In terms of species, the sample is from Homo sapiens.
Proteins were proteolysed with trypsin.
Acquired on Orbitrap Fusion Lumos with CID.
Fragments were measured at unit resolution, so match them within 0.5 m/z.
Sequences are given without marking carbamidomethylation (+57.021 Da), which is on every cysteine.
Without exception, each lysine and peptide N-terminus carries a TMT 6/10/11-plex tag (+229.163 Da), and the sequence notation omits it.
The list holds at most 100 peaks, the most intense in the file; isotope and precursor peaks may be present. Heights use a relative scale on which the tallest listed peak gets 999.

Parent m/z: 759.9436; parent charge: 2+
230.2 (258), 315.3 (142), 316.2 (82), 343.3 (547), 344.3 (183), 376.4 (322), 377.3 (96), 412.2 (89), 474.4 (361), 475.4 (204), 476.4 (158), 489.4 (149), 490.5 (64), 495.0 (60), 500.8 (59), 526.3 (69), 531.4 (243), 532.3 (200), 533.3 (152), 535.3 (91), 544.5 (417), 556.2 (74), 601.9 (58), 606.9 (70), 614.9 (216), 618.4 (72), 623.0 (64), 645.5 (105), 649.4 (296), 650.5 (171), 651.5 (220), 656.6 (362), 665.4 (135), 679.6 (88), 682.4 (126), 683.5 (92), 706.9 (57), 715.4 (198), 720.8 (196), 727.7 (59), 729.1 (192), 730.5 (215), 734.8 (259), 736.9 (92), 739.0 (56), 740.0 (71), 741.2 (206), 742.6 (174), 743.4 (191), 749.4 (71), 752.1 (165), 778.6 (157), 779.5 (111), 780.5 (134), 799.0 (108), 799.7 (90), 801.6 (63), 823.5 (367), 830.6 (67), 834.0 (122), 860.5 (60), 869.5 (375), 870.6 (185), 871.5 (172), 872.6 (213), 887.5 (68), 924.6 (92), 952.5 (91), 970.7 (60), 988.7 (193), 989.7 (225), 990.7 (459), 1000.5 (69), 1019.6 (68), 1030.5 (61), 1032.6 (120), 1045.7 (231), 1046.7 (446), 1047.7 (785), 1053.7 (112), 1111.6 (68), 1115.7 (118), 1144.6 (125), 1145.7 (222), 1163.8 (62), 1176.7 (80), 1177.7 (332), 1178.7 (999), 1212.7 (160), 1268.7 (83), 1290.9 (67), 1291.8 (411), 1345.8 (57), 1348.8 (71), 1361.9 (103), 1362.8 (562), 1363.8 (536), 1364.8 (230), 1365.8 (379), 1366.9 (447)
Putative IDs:
#1 LMGPIECLK (likely)
Precursor neutral mass: 1517.873 Da
Fragment ions: {"376.4": "y1", "489.4": "y2", "649.4": "y3", "778.6": "y4", "988.7": "y6", "495.0": "y6++", "1045.7": "y7", "1176.7": "y8", "343.3": "b1", "474.4": "b2", "531.4": "b3", "1030.5": "b7", "970.7": "y6-H2O", "315.3": "a1", "1115.7": "a8", "377.3": "y1 iso1", "490.5": "y2 iso1"}